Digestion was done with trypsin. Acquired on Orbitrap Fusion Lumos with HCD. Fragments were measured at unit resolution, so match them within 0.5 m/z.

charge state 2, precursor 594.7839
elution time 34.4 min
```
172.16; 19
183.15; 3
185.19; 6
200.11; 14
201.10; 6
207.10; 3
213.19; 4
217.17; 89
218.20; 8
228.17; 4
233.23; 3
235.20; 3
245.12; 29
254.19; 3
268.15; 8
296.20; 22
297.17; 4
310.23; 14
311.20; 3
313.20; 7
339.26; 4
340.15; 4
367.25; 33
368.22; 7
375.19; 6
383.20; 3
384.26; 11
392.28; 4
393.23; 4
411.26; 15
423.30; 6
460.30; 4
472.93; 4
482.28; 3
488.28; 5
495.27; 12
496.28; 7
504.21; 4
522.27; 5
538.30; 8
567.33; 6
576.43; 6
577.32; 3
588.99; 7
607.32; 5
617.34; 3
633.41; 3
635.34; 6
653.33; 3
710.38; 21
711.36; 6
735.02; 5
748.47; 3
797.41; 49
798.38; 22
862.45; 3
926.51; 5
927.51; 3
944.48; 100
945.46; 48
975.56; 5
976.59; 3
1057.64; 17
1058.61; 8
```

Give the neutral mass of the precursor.
The expression (m/z − 1.00728) × 2 evaluates to 1187.553 Da.

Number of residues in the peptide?
10 residues long.

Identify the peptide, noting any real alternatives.
MLFSGDDIYK (prob. 0.99)

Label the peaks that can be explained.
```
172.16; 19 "none"
183.15; 3 "none"
185.19; 6 "none"
200.11; 14 "none"
201.10; 6 "none"
207.10; 3 "none"
213.19; 4 "none"
217.17; 89 "a2"
218.20; 8 "none"
228.17; 4 "none"
233.23; 3 "none"
235.20; 3 "none"
245.12; 29 "b2"
254.19; 3 "none"
268.15; 8 "none"
296.20; 22 "none"
297.17; 4 "none"
310.23; 14 "y2"
311.20; 3 "none"
313.20; 7 "none"
339.26; 4 "none"
340.15; 4 "none"
367.25; 33 "none"
368.22; 7 "none"
375.19; 6 "none"
383.20; 3 "none"
384.26; 11 "none"
392.28; 4 "b3"
393.23; 4 "none"
411.26; 15 "none"
423.30; 6 "y3"
460.30; 4 "none"
472.93; 4 "none"
482.28; 3 "none"
488.28; 5 "none"
495.27; 12 "none"
496.28; 7 "none"
504.21; 4 "none"
522.27; 5 "none"
538.30; 8 "y4"
567.33; 6 "none"
576.43; 6 "none"
577.32; 3 "none"
588.99; 7 "none"
607.32; 5 "none"
617.34; 3 "none"
633.41; 3 "none"
635.34; 6 "y5-H2O"
653.33; 3 "y5"
710.38; 21 "y6"
711.36; 6 "y6+i"
735.02; 5 "none"
748.47; 3 "none"
797.41; 49 "y7"
798.38; 22 "y7+i"
862.45; 3 "none"
926.51; 5 "y8-H2O"
927.51; 3 "none"
944.48; 100 "y8"
945.46; 48 "y8+i"
975.56; 5 "none"
976.59; 3 "none"
1057.64; 17 "y9"
1058.61; 8 "y9+i"
```

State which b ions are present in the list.
b2 and b3.